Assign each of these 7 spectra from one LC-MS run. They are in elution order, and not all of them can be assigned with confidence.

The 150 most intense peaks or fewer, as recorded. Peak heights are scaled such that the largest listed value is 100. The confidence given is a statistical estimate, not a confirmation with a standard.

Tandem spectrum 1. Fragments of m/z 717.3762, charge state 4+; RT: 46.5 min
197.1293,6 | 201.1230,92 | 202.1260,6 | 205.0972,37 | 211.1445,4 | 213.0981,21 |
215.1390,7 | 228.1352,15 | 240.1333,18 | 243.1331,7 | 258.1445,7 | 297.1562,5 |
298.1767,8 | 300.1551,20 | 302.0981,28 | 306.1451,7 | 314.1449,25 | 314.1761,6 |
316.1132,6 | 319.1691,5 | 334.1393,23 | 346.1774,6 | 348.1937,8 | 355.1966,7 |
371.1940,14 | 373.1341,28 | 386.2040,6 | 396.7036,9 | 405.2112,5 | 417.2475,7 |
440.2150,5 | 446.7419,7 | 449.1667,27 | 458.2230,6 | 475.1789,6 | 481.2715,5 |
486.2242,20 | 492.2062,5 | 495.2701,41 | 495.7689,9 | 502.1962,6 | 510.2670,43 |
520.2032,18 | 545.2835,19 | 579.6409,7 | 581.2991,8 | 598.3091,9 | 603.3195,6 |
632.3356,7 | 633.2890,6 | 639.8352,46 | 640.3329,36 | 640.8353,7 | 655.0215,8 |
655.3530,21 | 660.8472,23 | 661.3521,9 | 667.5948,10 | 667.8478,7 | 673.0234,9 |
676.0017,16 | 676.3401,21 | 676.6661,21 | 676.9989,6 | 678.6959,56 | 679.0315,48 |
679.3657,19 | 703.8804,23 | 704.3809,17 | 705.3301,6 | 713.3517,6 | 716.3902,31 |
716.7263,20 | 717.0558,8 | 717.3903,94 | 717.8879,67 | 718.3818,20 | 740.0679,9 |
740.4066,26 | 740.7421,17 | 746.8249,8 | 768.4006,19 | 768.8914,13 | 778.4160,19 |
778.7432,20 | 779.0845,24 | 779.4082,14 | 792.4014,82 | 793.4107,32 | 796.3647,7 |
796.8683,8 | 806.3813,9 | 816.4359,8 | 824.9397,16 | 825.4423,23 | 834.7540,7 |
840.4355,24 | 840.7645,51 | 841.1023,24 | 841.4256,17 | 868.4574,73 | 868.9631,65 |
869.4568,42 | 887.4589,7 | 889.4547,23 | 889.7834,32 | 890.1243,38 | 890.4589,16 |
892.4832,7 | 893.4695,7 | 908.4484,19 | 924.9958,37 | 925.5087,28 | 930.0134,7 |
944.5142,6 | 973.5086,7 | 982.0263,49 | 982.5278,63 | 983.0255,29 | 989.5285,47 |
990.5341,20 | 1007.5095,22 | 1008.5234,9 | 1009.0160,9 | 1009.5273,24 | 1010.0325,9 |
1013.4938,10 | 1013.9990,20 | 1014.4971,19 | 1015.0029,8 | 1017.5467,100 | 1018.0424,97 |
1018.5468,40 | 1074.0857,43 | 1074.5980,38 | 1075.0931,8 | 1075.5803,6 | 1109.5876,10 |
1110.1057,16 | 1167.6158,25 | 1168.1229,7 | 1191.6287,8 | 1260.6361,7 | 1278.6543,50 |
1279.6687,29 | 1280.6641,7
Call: SIFGEDALANLSIEKPFNKPNAPVTGH - 99%
Elemental formula: C129H200N34O40
Backbone bonds with an ion: 19 of 26
Peptide ends: one end was not made by the enzyme
Order not fixed by the main ion series: S1-I2, P16-K19, P20-N21, P23-V24, G26-H27
Marked peaks: PV internal (197.1293) | b2 (201.1230) | b2 13C (202.1260) | FG internal (205.0972) | y2 (213.0981) | IE-CO internal (215.1390) | NL internal (228.1352) | EK-H2O internal (240.1333) | IE internal (243.1331) | EK internal (258.1445) | PVT internal (298.1767) | DAL internal (300.1551) | GED internal (302.0981) | y3 (314.1449) | EDA internal (316.1132) | FGE internal (334.1393) | b3 (348.1937) | EKP internal (355.1966) | DALA internal (371.1940) | GEDA internal (373.1341) | ANLS internal (386.2040) | y8++ (396.7036) | b4 (405.2112) | FGED internal (449.1667) | y5 (510.2670) | y6 (581.2991) | y12++ (639.8352) | y12++ 13C (640.3329) | y12++ 13C2 (640.8353) | y18+++ (655.0215) | y19+++ (678.6959) | y19+++ 13C (679.0315) | y19+++ 13C2 (679.3657) | y13++ (703.8804) | y13++ 13C (704.3809) | y21+++ (740.0679) | y14++ (768.4006) | y22+++ (778.4160) | y8 (792.4014) | y8 13C (793.4107) | y15-NH3++ (816.4359) | y15++ (824.9397) | y15++ 13C (825.4423) | y24+++ (840.4355) | y24+++ 13C (840.7645) | y24+++ 13C2 (841.1023) | y16++ (868.4574) | y16++ 13C (868.9631) | y25+++ (889.4547) | y25+++ 13C (889.7834) | y25+++ 13C2 (890.1243) | y25+++ 13C3 (890.4589) | b17-NH3++ (908.4484) | y17++ (924.9958) | y18-NH3++ (973.5086) | y18++ (982.0263) | y18++ 13C (982.5278) | y18++ 13C2 (983.0255) | y19++ (1017.5467) | y19++ 13C (1018.0424) | y19++ 13C2 (1018.5468) | y20++ (1074.0857) | y21++ (1109.5876) | y12-H2O (1260.6361) | y12 (1278.6543) | y12 13C (1279.6687) | y12 13C2 (1280.6641)

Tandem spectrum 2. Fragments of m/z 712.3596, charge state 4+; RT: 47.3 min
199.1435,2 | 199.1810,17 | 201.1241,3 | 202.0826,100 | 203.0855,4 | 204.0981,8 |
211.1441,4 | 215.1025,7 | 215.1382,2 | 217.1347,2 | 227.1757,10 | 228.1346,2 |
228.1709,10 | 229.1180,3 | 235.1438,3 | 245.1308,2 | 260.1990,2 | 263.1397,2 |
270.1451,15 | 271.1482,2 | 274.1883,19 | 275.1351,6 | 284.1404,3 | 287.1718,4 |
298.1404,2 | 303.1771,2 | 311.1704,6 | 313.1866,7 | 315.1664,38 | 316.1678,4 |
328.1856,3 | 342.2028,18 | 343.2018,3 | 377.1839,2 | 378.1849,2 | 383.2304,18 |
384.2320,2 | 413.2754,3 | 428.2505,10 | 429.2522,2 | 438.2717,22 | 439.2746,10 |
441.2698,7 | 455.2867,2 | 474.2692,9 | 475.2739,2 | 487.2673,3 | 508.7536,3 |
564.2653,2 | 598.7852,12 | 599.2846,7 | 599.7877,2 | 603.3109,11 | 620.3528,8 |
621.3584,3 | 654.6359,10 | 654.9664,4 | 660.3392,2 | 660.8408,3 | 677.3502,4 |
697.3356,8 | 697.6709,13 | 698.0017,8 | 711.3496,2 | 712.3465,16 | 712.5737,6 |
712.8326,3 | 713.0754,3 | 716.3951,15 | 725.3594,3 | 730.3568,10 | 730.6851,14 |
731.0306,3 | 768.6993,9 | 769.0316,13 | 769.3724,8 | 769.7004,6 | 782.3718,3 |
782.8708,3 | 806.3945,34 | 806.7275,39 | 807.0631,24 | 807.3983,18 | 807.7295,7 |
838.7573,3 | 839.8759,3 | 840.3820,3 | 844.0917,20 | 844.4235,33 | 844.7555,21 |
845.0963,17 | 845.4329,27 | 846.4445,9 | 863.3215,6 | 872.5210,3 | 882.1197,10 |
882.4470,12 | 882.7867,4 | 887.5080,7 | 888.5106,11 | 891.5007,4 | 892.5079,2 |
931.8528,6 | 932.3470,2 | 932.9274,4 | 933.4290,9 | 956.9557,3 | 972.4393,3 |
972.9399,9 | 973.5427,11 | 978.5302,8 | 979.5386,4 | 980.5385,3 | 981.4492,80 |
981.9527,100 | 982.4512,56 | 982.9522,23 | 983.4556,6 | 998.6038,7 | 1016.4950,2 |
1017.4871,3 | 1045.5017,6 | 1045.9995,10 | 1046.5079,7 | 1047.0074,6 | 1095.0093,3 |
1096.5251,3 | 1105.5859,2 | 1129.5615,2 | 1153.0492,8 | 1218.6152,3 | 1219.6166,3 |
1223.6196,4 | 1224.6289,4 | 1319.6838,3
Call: SNIILDVKPWDDETNMKELEAEVR via the M+2 peak - 99%
Elemental formula: C123H198N32O43S
Backbone bonds with an ion: 17 of 23
Order not fixed by the main ion series: S1-N2, D12-E13, N15-M16, K17-E18, A21-E22, V23-R24
Marked peaks: II-CO internal (199.1810) | LD-CO internal (201.1241) | b2 (202.0826) | b2 13C (203.0855) | DV internal (215.1025) | II internal (227.1757) | NI internal (228.1346) | VK internal (228.1709) | LD internal (229.1180) | y2 (274.1883) | PW internal (284.1404) | a3 (287.1718) | b3-NH3 (298.1404) | b3 (315.1664) | b3 13C (316.1678) | LDV internal (328.1856) | ILD internal (342.2028) | b4 (428.2505) | b4 13C (429.2522) | ILDV internal (441.2698) | IILD internal (455.2867) | y4 (474.2692) | y4 13C (475.2739) | y8++ (487.2673) | y5 (603.3109) | y16+++ (654.6359) | y16+++ 13C (654.9664) | y11++ (660.3392) | y11++ 13C (660.8408) | y17+++ (697.3356) | y17+++ 13C (697.6709) | y17+++ 13C2 (698.0017) | y6 (716.3951) | y18+++ (730.3568) | y18+++ 13C (730.6851) | y19+++ (768.6993) | y19+++ 13C (769.0316) | y19+++ 13C2 (769.3724) | y19+++ 13C3 (769.7004) | y13++ (782.3718) | y13++ 13C (782.8708) | y20+++ (806.3945) | y20+++ 13C (806.7275) | y20+++ 13C2 (807.0631) | y20+++ 13C3 (807.3983) | y14++ (839.8759) | y14++ 13C (840.3820) | y21+++ (844.0917) | y21+++ 13C (844.4235) | y21+++ 13C2 (844.7555) | y21+++ 13C3 (845.0963) | y15++ (932.9274) | y15++ 13C (933.4290) | y16-H2O++ (972.4393) | y16-NH3++ (972.9399) | y8 (973.5427) | y16++ (981.4492) | y16++ 13C (981.9527) | y16++ 13C2 (982.4512) | y16++ 13C3 (982.9522) | y17++ (1045.5017) | y17++ 13C (1045.9995) | y17++ 13C2 (1046.5079) | y17++ 13C3 (1047.0074) | y10 (1218.6152) | y10 13C (1219.6166)

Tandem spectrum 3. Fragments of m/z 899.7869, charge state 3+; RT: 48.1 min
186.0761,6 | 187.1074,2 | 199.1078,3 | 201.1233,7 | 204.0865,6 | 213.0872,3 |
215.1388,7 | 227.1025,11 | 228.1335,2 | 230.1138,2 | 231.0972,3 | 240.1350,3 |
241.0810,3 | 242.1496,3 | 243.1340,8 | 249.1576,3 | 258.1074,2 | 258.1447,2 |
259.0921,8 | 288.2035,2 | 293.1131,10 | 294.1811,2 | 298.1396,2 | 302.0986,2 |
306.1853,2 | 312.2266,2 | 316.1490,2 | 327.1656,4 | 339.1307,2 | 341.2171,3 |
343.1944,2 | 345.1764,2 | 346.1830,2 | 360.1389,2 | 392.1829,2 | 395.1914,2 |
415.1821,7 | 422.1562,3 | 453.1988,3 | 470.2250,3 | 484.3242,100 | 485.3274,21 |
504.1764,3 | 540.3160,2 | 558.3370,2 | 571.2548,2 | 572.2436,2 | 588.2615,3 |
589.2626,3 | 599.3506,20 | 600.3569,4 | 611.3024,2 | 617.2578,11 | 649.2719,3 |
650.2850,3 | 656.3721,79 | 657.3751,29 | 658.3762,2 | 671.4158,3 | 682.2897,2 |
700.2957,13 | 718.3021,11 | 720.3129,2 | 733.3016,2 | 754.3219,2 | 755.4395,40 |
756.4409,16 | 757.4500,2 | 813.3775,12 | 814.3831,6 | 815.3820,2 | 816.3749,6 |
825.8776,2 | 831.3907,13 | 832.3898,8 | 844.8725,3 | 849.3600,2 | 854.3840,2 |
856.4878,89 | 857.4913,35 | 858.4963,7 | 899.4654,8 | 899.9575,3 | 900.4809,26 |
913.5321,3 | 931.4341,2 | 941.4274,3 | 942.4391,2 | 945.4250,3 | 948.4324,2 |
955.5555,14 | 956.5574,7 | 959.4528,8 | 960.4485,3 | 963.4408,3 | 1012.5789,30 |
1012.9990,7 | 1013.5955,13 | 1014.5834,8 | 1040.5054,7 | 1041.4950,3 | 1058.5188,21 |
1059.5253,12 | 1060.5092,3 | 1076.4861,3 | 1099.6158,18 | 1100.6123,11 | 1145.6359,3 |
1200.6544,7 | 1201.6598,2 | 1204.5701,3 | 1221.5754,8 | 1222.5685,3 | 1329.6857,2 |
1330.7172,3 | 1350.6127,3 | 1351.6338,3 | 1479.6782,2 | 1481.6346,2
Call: LEGDM[Oxidation]ATIQVYEETSGVTVGDPVLR via the M+2 peak - 85%
Elemental formula: C115H187N29O43S
Backbone bonds with an ion: 12 of 24
Order not fixed by the main ion series: L1-E2, G3-D4, M5-E13, P22-V23, L24-R25
Marked peaks: VT internal (201.1233) | DP internal (213.0872) | a2 (215.1388) | QV internal (228.1335) | ET internal (231.0972) | GVT-H2O internal (240.1350) | EE-H2O internal (241.0810) | IQ internal (242.1496) | b2 (243.1340) | GVT internal (258.1447) | EE internal (259.0921) | y2 (288.2035) | YE internal (293.1131) | EGD internal (302.0986) | IQV internal (341.2171) | TIQ internal (343.1944) | TSGV internal (345.1764) | EET internal (360.1389) | VYE internal (392.1829) | b4 (415.1821) | YEE internal (422.1562) | y4 (484.3242) | y4 13C (485.3274) | y5 (599.3506) | y5 13C (600.3569) | y6 (656.3721) | y6 13C (657.3751) | y6 13C2 (658.3762) | y7 (755.4395) | y7 13C (756.4409) | y7 13C2 (757.4500) | y8 (856.4878) | y8 13C (857.4913) | y8 13C2 (858.4963) | y9 (955.5555) | y9 13C (956.5574) | y10 (1012.5789) | y11 (1099.6158) | y11 13C (1100.6123) | y12 (1200.6544) | y12 13C (1201.6598)

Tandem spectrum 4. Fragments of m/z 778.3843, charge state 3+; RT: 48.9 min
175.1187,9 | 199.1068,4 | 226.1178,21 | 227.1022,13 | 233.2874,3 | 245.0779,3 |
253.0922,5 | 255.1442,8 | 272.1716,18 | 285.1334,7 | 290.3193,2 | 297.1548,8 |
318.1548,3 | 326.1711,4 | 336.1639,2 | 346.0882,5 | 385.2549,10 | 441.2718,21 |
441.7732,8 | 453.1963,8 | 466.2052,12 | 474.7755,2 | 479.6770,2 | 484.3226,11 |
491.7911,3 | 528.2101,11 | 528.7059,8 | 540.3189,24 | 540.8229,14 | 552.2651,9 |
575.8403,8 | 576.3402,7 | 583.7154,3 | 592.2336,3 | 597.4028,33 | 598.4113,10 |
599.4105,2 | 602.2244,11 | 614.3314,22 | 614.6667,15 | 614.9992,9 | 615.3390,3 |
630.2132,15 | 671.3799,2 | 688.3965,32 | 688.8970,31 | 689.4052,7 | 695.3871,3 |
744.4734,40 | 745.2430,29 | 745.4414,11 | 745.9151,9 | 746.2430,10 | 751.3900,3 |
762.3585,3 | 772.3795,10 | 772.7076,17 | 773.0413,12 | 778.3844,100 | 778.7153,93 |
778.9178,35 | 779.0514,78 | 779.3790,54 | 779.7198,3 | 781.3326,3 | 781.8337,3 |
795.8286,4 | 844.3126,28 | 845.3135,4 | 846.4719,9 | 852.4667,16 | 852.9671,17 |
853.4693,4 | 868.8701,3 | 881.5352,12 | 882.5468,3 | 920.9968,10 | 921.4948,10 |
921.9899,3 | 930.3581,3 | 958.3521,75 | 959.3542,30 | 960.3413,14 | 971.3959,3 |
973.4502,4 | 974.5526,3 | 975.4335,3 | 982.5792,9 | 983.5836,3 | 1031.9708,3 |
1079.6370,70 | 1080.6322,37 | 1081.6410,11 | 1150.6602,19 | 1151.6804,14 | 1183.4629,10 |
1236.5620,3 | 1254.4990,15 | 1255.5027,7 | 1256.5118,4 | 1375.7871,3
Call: C[Pyro-carbamidomethyl]MAFHDVNPQAPTHFLVIPR - 70%
Marked peaks: y1 (175.1187) | PT internal (199.1068) | PQ internal (226.1178) | HD internal (253.0922) | y2-NH3 (255.1442) | y2 (272.1716) | FH internal (285.1334) | PQA internal (297.1548) | PTH-H2O internal (318.1548) | PTH internal (336.1639) | b3 (346.0882) | y3 (385.2549) | y7++ (441.2718) | y7++ 13C (441.7732) | HDVN internal (466.2052) | b8++ (479.6770) | y4 (484.3226) | y8++ (491.7911) | b9++ (528.2101) | y9++ (540.3189) | y9++ 13C (540.8229) | y10++ (575.8403) | y10++ 13C (576.3402) | b10-NH3++ (583.7154) | b10++ (592.2336) | y5 (597.4028) | y5 13C (598.4113) | y5 13C2 (599.4105) | a5 (602.2244) | b5 (630.2132) | y12++ (688.3965) | y12++ 13C (688.8970) | y12++ 13C2 (689.4052) | PTHFLV internal (695.3871) | y6 (744.4734) | b6 (745.2430) | b6 13C (746.2430) | precursor-H2O+++ (772.3795) | precursor-NH3+++ (772.7076) | precursor-NH3+++ 13C (773.0413) | precursor+++ (778.3844) | precursor+++ 13C (778.7153) | precursor+++ 13C2 (779.0514) | precursor+++ 13C3 (779.3790) | b7 (844.3126) | b7 13C (845.3135) | y15++ (852.4667) | y15++ 13C (852.9671) | y15++ 13C2 (853.4693) | b15++ (868.8701) | y7 (881.5352) | y16++ (920.9968) | y16++ 13C (921.4948) | y16++ 13C2 (921.9899) | a8 (930.3581) | b8 (958.3521) | b8 13C (959.3542) | y8 (982.5792) | y8 13C (983.5836) | y9 (1079.6370) | y9 13C (1080.6322) | y9 13C2 (1081.6410) | y10 (1150.6602) | b10 (1183.4629) | b11 (1254.4990) | b11 13C (1255.5027) | b11 13C2 (1256.5118) | y12 (1375.7871)

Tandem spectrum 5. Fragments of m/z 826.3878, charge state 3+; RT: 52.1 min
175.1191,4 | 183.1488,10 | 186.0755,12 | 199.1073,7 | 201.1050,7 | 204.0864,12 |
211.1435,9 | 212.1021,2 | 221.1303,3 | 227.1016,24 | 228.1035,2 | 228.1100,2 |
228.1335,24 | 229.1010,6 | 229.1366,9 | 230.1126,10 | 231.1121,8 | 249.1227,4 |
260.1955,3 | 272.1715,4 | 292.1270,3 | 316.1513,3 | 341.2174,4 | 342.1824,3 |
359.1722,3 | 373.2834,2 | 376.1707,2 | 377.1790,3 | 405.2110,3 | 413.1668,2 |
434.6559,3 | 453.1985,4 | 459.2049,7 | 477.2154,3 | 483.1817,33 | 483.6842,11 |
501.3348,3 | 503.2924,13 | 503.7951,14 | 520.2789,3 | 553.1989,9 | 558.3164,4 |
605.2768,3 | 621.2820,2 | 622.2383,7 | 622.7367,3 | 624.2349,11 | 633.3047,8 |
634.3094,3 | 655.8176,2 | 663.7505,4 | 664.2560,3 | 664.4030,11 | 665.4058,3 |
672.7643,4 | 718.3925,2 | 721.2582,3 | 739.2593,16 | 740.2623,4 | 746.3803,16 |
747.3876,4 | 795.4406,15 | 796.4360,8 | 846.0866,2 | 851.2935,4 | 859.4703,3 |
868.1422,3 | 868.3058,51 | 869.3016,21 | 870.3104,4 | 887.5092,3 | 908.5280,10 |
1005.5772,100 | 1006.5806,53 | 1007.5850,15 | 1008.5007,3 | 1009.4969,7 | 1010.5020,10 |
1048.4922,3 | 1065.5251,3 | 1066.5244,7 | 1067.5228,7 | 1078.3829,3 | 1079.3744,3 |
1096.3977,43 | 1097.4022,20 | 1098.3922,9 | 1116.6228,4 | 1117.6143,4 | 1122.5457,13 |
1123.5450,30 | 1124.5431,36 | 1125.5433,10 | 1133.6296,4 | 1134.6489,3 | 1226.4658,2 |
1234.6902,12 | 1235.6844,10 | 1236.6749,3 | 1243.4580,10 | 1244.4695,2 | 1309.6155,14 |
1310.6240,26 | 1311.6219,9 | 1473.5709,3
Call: N[Deamidated]GHNEADEPMFTQPLMYQIIK - 85%; else NGHN[Deamidated]EADEPMFTQPLMYQIIK - 10%
The site of the modification is ambiguous.
Elemental formula: C109H165N27O35S2
Backbone bonds with an ion: 15 of 20
Order not fixed by the main ion series: N1-E5, I20-K21
Marked peaks, taking the likeliest candidate: PL-CO internal (183.1488) | EP-CO internal (199.1073) | PM-CO internal (201.1050) | PL internal (211.1435) | TQ-H2O internal (212.1021) | EP internal (227.1016) | EP internal 13C (228.1035) | PM internal (229.1010) | TQ internal (230.1126) | FT-H2O internal (231.1121) | FT internal (249.1227) | y2 (260.1955) | YQ internal (292.1270) | PLM internal (342.1824) | FTQ-H2O internal (359.1722) | y3 (373.2834) | PMF internal (376.1707) | FTQ internal (377.1790) | YQI internal (405.2110) | ADEP internal (413.1668) | b8++ (434.6559) | PMFT internal (477.2154) | b9++ (483.1817) | b9++ 13C (483.6842) | y4 (501.3348) | y8++ (503.2924) | y8++ 13C (503.7951) | b5 (553.1989) | PMFTQ internal (605.2768) | b11++ (622.2383) | b11++ 13C (622.7367) | b6 (624.2349) | PLMYQ internal (633.3047) | PLMYQ internal 13C (634.3094) | b12-H2O++ (663.7505) | b12-H2O++ 13C (664.2560) | y5 (664.4030) | y5 13C (665.4058) | b12++ (672.7643) | b7-H2O (721.2582) | b7 (739.2593) | b7 13C (740.2623) | y6 (795.4406) | b8 (868.3058) | b8 13C (869.3016) | b8 13C2 (870.3104) | y7 (908.5280) | y8 (1005.5772) | y8 13C (1006.5806) | y8 13C2 (1007.5850) | b10-H2O (1078.3829) | b10 (1096.3977) | b10 13C (1097.4022) | y9-NH3 (1116.6228) | y9 (1133.6296) | y10 (1234.6902) | y10 13C (1235.6844) | b11 (1243.4580) | b11 13C (1244.4695)

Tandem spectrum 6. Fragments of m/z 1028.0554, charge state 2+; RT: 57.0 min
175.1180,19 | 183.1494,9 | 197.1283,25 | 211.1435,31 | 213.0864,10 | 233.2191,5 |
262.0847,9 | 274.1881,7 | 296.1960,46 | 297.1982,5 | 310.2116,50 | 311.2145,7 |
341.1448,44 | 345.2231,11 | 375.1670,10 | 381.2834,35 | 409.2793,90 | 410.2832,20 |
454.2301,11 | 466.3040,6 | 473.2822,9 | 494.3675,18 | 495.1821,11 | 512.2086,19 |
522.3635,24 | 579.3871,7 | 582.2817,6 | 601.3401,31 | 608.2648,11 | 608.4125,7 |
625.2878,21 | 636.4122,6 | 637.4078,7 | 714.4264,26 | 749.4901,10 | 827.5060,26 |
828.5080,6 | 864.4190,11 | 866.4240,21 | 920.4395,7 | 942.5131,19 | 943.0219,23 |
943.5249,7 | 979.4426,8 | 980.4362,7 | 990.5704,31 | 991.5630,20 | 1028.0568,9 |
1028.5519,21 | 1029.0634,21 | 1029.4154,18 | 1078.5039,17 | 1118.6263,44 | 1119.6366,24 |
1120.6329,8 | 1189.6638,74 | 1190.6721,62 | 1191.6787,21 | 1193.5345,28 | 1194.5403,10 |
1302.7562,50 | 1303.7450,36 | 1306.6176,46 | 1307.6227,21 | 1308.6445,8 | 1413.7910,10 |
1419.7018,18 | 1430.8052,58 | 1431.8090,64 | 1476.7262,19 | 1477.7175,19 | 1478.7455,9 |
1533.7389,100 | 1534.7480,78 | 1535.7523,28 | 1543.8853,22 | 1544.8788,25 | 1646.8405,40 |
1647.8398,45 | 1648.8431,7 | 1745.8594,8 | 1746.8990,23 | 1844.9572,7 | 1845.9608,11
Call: LPVVIGGLLDVDC[Carbamidomethyl]SEDIIK - 90%
Elemental formula: C91H155N21O30S
Backbone bonds with an ion: 11 of 18
Order not fixed by the main ion series: L1-P2, C13-K19
Marked peaks: a2 (183.1494) | b2 (211.1435) | PVV internal (296.1960) | PVV internal 13C (297.1982) | b3 (310.2116) | b3 13C (311.2145) | a4 (381.2834) | b4 (409.2793) | b4 13C (410.2832) | PVVIG internal (466.3040) | a5 (494.3675) | b5 (522.3635) | b6 (579.3871) | a7 (608.4125) | b7 (636.4122) | b8 (749.4901) | y7 (864.4190) | y8 (979.4426) | precursor++ (1028.0568) | precursor++ 13C (1028.5519) | y9 (1078.5039) | y10 (1193.5345) | y10 13C (1194.5403) | y11 (1306.6176) | y11 13C (1307.6227) | y12 (1419.7018) | y13 (1476.7262) | y13 13C (1477.7175) | y14 (1533.7389) | y14 13C (1534.7480) | y14 13C2 (1535.7523) | y15 (1646.8405) | y15 13C (1647.8398) | y15 13C2 (1648.8431) | y17 (1844.9572) | y17 13C (1845.9608)
Further peaks fit a co-eluting peptide: GNPDQIQLAQYLLQQAVR/2 at m/z 1028.05, with y1 (175.1180) | y2 (274.1881) | y3 (345.2231) | y4 (473.2822) | b5 (512.2086) | y5 (601.3401) | y6 (714.4264) | y7 (827.5060) | y8 (990.5704) | y9 (1118.6263) | y10 (1189.6638) | y11 (1302.7562) | y12 (1430.8052) | y13 (1543.8853)

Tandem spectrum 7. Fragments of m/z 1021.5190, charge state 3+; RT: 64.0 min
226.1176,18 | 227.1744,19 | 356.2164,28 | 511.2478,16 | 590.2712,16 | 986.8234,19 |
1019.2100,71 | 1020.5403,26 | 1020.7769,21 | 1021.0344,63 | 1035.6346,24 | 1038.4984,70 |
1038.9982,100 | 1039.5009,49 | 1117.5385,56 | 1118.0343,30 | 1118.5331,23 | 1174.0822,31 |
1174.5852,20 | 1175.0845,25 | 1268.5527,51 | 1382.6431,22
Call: LLEMNLISAPQVADAILGNQMFTHYDR via the M+2 peak - 90%
Elemental formula: C135H214N36O41S2
Backbone bonds with an ion: 7 of 26
Order not fixed by the main ion series: M4-L6, S8-A9, P10-L17, G18-T23, H24-R27
Marked peaks: PQ internal (226.1176) | b2 (227.1744) | b3 (356.2164) | y4 (590.2712) | y18++ (1038.4984) | y18++ 13C (1038.9982) | y18++ 13C2 (1039.5009) | y20++ (1117.5385) | y20++ 13C (1118.0343) | y20++ 13C2 (1118.5331) | y21++ (1174.0822) | y21++ 13C (1174.5852) | y21++ 13C2 (1175.0845) | y10 (1268.5527)

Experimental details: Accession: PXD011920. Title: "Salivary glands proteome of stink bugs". Sample conditions: material: salivary glands (mature females); extract: soluble protein, trypsin digest. The peptides result from digestion with trypsin. Measurements were performed with Q Exactive Plus as the instrument.